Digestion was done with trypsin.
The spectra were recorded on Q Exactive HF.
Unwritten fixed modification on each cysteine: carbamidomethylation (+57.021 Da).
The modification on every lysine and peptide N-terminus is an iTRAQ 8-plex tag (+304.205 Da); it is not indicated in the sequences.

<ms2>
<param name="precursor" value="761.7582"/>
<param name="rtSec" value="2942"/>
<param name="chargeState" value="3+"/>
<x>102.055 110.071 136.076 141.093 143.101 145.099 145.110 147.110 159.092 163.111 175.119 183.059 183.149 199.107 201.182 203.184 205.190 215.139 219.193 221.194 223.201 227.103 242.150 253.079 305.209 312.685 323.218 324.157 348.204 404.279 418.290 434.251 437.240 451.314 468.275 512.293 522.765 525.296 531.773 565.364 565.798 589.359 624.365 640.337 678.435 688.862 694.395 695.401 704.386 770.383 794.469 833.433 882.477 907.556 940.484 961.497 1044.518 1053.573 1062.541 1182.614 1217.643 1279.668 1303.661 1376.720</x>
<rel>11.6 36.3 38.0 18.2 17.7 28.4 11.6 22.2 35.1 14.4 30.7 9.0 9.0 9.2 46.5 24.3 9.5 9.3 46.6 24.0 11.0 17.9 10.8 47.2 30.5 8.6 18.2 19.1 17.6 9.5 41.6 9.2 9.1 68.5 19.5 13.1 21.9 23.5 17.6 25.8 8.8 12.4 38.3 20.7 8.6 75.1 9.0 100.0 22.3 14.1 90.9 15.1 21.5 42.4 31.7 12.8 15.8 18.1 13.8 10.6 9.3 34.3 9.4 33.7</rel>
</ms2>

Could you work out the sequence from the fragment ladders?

The neutral mass calculated from the precursor m/z 761.7582 and charge 3+ is 2282.253 Da.

y ions, from the C-terminus, starting at water plus a proton (19.018):
y1 175.119: +156.101 = R
y(n) 512.293: +337.174 = a gap (residues unknown)
y(n) 770.383: +258.090 = possibly E + E
y(n) 940.484: +170.101 = a mass that would fit A + V, or G + L/I
y(n) 1053.573: +113.089 = L/I
y(n) 1182.614: +129.041 = E
y(n) 1279.668: +97.054 = P
y(n) 1376.720: +97.052 = P
From the final y ion to the full peptide (MH+): 906.54 = a gap (residues unknown)

b ladder (N-terminus first), start = proton (1.007):
b1 468.275: +467.268 = Y with the terminal +304.21
b2 525.296: +57.021 = G
b3 624.365: +99.069 = V
b4 695.401: +71.036 = A
b5 794.469: +99.068 = V
b6 907.556: +113.087 = L/I

The steps fix YGVAVLPPEL[gap 170.101][gap 258.090][gap 337.174]R, where a mass stands for residues that they leave open. Leu and Ile weigh the same, so both are written L.

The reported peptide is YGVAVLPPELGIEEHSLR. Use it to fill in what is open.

GI weighs 170.106, for the gap of 170.101.
EE weighs 258.085, for the gap of 258.090.
HSL weighs 337.175, for the gap of 337.174.
Calculated mass 2282.258 Da; observed 2282.253 Da.

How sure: almost certain, 99%
Annotated peaks: 102.06 (immonium E), 110.07 (immonium H), 136.08 (immonium Y), 175.12 (y1), 199.11 (internal PE-CO), 227.10 (internal PE), 324.16 (internal PPE), 437.24 (internal LPPE), 468.28 (b1), 512.29 (y4), 525.30 (b2), 624.37 (b3), 640.34 (y11++), 688.86 (y12++), 695.40 (b4), 770.38 (y6), 794.47 (b5), 907.56 (b6), 940.48 (y8), 1053.57 (y9), 1182.61 (y10), 1279.67 (y11), 1376.72 (y12)